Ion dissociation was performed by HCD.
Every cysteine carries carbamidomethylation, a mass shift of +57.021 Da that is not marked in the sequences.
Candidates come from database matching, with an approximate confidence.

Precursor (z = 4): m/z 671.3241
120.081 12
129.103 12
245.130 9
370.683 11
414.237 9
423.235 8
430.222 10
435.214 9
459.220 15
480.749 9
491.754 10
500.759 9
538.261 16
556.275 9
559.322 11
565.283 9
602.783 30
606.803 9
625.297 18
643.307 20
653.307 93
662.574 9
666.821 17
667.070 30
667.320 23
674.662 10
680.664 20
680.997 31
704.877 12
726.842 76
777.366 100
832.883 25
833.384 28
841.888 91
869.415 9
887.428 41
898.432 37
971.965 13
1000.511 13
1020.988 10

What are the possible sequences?
DKNTPSPFIETFTEDDEASRASKP
Estimated probability: 0.99

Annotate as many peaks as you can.
777.366	y14^2
653.307	y12^2
841.888	y15^2
726.842	y13^2
887.428	b8
898.432	y16^2
680.997	y18^3 iso1
602.783	y11^2
667.070	precursor-17^4
833.384	y15-17^2
832.883	y15-18^2
667.320	precursor-17^4 iso1
680.664	y18^3
643.307	b6
625.297	b6-18
666.821	precursor-18^4
538.261	y10^2
459.220	b4
1000.511	b9
971.965	y17^2
120.081	immonium F
370.683	b7^2
491.754	b9-18^2
480.749	y9^2
500.759	b9^2
565.283	b10^2
435.214	b8-18^2
245.130	int(PF)
869.415	b8-18
556.275	b5
606.803	b11-18^2
423.235	y8^2

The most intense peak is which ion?
m/z: 777.366 | Ion: y14^2 | Description: the last 14 residues (TFTEDDEASRASKP), charge 2+

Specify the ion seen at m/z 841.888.
At m/z 841.888: y15^2, corresponding to the last 15 residues (ETFTEDDEASRASKP), charge 2+.

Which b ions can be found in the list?
b4, b5, b6, b7, b8, b9 and b10.

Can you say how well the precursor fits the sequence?
By calculation the m/z is 671.3187, which means an error of +8.1 ppm.